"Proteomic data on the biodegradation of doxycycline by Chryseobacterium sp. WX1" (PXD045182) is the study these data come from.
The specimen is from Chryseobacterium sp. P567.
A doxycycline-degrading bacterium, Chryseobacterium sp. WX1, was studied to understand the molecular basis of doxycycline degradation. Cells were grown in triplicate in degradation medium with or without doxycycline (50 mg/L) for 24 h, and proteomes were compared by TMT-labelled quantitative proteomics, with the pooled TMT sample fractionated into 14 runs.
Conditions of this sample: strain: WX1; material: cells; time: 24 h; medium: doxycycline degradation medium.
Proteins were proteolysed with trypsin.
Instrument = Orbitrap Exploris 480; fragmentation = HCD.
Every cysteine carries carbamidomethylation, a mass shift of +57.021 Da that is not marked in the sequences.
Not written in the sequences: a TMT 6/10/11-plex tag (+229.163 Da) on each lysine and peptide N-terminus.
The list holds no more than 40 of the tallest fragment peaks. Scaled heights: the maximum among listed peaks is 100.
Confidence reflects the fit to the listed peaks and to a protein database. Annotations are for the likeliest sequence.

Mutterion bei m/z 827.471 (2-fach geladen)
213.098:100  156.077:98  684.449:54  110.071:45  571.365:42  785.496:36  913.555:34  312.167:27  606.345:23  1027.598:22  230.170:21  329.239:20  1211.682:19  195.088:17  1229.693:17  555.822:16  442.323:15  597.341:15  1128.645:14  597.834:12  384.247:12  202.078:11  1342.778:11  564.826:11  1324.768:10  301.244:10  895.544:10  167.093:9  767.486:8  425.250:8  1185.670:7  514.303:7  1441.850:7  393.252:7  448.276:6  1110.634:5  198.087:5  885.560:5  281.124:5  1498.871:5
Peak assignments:
110.07 imm. H
156.08 y1
195.09 y2-H2O
213.10 y2
230.17 tag ion
301.24 a1
312.17 y3
329.24 b1
425.25 y4
442.32 b2
571.37 b3
684.45 b4
767.49 b5-H2O
785.50 b5
885.56 a6
895.54 b6-H2O
913.56 b6
1027.60 b7
1110.63 b8-H2O
1128.65 b8
1211.68 b9-H2O
1229.69 b9
1324.77 b10-H2O
1342.78 b10
1441.85 b11
1498.87 b12
Top hit: VIEITQNTTLVGH [high]
Molecular formula: C70[13C]4H125N18[15N]O23
Monoisotopic mass: 1652.9300 Da
Bond coverage: 12 of 12
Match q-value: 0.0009
Measured neutral mass: 1652.927 Da
Cleavage: one end was not made by the enzyme
Order taken from the database: none